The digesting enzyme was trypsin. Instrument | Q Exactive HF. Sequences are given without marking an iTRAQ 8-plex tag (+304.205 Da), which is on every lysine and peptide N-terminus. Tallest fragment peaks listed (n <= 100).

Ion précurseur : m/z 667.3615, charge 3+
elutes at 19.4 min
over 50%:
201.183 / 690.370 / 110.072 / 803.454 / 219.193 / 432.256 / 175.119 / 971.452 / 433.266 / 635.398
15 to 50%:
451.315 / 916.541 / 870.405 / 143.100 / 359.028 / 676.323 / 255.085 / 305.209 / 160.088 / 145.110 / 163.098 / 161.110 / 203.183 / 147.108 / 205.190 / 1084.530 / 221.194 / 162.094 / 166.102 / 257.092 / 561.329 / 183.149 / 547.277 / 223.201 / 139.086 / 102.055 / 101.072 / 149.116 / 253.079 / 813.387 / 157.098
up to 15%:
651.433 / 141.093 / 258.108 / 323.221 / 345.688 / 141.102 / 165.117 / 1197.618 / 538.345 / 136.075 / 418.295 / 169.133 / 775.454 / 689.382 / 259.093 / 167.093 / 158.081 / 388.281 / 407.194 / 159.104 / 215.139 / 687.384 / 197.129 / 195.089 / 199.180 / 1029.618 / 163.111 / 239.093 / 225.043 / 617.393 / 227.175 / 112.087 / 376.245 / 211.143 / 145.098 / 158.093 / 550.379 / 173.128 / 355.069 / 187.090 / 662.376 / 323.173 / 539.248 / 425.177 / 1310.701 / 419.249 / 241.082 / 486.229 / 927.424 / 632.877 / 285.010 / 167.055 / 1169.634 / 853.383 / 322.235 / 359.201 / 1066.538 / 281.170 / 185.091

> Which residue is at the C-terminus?
Arginine, written R.

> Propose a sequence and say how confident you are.
- QQELLLTGHEDGTVR 0.99

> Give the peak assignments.
690.37 b3, 110.07 imm. H, 803.45 b4, 432.26 y4, 175.12 y1, 971.45 y9, 433.27 b1, 916.54 b5, 870.41 y8, 676.32 y6, 305.21 intact tag, 1084.53 y10, 561.33 b2, 547.28 y5, 102.06 imm. E, 101.07 imm. Q, 813.39 y7, 1197.62 y11, 775.45 a4, 407.19 y7²⁺, 1029.62 b6, 112.09 imm. R-NH3, 158.09 y1-NH3, 662.38 a3, 425.18 int TGHE, 1310.70 y12, 486.23 y9²⁺, 853.38 y8-NH3, 1066.54 y10-H2O

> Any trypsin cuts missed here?
None present.

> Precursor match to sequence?
Computed m/z 667.3620, giving -0.7 ppm error.

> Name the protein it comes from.
LLGL scribble cell polarity complex component 1 (A0A3Q1H7T2), residues 449 to 463.

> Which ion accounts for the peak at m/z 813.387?
Identity of m/z 813.387: y7 - the last 7 residues (HEDGTVR), charge 1+.